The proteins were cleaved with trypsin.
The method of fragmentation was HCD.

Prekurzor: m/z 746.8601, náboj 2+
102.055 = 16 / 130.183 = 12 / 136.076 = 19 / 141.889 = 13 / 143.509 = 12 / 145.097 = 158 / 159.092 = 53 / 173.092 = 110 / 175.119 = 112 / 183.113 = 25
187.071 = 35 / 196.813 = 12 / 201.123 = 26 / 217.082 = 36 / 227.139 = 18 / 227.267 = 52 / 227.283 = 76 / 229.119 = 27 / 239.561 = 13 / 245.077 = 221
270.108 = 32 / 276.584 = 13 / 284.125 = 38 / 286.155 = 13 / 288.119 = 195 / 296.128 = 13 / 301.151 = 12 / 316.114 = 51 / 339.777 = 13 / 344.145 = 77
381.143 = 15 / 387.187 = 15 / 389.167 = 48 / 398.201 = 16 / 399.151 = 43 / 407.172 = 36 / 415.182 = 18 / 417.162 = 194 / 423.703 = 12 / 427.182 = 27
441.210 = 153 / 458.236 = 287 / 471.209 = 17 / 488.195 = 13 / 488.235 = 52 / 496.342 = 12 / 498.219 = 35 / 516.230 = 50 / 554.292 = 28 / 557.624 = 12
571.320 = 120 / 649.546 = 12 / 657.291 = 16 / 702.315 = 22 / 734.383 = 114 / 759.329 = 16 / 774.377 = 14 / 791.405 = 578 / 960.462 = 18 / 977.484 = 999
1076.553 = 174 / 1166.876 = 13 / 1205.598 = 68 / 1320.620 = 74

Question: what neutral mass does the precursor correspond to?
First m/z − 1.00728, then × 2: 1491.706 Da.

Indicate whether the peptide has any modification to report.
No modifications to list.

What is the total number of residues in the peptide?
Its length is 13 residues.

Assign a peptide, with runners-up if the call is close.
TADEVWGYLPGER
Match probability: 0.99
Not ruled out: -

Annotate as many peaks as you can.
m/z 102.055: immonium E
m/z 136.076: immonium Y
m/z 145.097: a2
m/z 159.092: immonium W
m/z 173.092: b2
m/z 175.119: y1
m/z 187.071: internal AD
m/z 201.123: internal EV-CO
m/z 217.082: internal DE-CO
m/z 229.119: internal EV
m/z 245.077: internal DE
m/z 270.108: b3-H2O
m/z 284.125: internal PGE
m/z 286.155: y2-H2O
m/z 288.119: b3
m/z 316.114: internal ADE
m/z 344.145: internal DEV
m/z 389.167: a4
m/z 399.151: b4-H2O
m/z 407.172: internal WGY
m/z 415.182: internal ADEV
m/z 417.162: b4
m/z 441.210: y4-NH3
m/z 458.236: y4
m/z 488.235: a5
m/z 498.219: b5-H2O
m/z 516.230: b5
m/z 554.292: y5-NH3
m/z 571.320: y5
m/z 702.315: b6
m/z 734.383: y6
m/z 759.329: b7
m/z 774.377: y7-NH3
m/z 791.405: y7
m/z 960.462: y8-NH3
m/z 977.484: y8
m/z 1076.553: y9
m/z 1205.598: y10
m/z 1320.620: y11

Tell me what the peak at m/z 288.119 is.
The ion observed at m/z 288.119 is b3. It represents the first 3 residues (TAD), charge 1+.

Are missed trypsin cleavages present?
No.